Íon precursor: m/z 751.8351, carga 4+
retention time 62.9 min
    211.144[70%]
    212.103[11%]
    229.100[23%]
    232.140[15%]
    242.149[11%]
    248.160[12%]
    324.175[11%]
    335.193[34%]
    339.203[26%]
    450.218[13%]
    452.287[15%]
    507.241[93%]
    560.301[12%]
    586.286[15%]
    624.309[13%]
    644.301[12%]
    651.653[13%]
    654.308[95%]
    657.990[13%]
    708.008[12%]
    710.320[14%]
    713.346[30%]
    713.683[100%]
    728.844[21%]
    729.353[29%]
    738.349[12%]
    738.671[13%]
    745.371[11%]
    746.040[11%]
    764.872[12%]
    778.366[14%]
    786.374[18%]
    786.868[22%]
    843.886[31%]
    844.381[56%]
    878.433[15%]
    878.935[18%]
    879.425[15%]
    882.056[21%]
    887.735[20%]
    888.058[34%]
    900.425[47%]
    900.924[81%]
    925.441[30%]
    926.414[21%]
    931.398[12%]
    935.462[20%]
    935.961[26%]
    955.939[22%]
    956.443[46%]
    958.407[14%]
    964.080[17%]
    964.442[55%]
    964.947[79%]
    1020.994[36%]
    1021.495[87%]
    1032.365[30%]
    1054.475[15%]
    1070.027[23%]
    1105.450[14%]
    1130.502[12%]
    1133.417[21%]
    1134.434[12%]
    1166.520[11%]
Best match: LPMPNLKDELHHSGWNTCSSCFGDSTK
Match probability: 0.90
Mods: none | Molecular formula: C128H194N36O42S3 | Mass error: -6.7 ppm | Intensity explained: 29% | Protein's organism: Bos taurus | Order not shown by the fragments: L1-P2, M3-W15, T17-C18, S19-C21, T26-K27
What each peak is: 211.144 b2 | 248.160 y2 | 324.175 b3-H2O | 335.193 y3 | 450.218 y4 | 507.241 y5 | 654.308 y6 | 878.433 b15++ | 878.935 b15++ isotope | 931.398 y9 | 935.462 b16++ | 935.961 b16++ isotope | 1021.495 b9-NH3

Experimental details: Organism: Bos taurus. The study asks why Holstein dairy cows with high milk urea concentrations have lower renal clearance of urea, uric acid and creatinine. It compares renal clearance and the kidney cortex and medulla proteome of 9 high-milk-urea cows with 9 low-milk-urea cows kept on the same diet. Sample details: strain: German Holstein; material: kidney cortex and medulla; medium: total mixed ration, 15% crude protein. Digest: trypsin. The experiment used Q Exactive HF as its mass spectrometer.